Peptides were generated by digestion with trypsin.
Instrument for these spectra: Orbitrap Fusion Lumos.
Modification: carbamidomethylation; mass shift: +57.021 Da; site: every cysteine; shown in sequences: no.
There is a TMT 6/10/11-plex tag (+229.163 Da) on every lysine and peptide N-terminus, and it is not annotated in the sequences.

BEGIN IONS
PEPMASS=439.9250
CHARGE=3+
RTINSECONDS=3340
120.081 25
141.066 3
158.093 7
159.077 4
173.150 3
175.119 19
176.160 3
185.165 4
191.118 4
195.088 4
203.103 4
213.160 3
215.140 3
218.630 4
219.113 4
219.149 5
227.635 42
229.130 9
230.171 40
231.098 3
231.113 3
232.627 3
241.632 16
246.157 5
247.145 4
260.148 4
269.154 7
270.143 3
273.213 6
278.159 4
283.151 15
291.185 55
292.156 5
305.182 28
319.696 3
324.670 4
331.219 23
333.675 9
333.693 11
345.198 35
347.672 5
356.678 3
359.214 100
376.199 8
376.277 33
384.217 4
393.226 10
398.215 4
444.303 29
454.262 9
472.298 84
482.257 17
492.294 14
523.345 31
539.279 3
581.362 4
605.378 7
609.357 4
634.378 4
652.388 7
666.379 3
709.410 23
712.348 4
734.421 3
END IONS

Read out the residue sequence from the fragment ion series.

Converting the precursor at m/z 439.9250 (3+) to neutral mass gives 1316.753 Da.

In the y series, reading runs from the C-terminus and begins at water plus a proton (19.018):
y1 376.277: +357.259 = K(+229.16)
y2 523.345: +147.068 = F
y3 652.388: +129.043 = E
y4 709.410: +57.022 = G
Mass difference, last y ion to MH+: 608.35 = an unassigned stretch

Reading from the N-terminal end, the b series starts at a proton (1.007):
b1 359.214: +358.207 = E with the terminal +229.16
b2 472.298: +113.084 = L/I
b3 609.357: +137.059 = H
b4 666.379: +57.022 = G
Gap from the last b ion to MH+ - H2O: 633.37 = an unassigned stretch

Record: peptide ELHGEFK, matched; mass 1316.749 Da, calculated. These steps cannot tell L from I.

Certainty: almost certain
Peak identities: 120.081 -> Imm-F | 195.088 -> HG internal | 230.171 -> tag ion | 305.182 -> b3++ | 331.219 -> a1 | 333.693 -> b4++ | 359.214 -> b1 | 376.277 -> y1 | 398.215 -> b5++ | 444.303 -> a2 | 472.298 -> b2 | 523.345 -> y2 | 581.362 -> a3 | 609.357 -> b3 | 634.378 -> y3-H2O | 652.388 -> y3 | 666.379 -> b4 | 709.410 -> y4
Likely interfering peptide: DHTEIVFAR, 3+, precursor 439.58. Ions: 175.119 -> y1 | 246.157 -> y2 | 393.226 -> y3 | 482.257 -> b2 | 492.294 -> y4 | 605.378 -> y5 | 712.348 -> b4 | 734.421 -> y6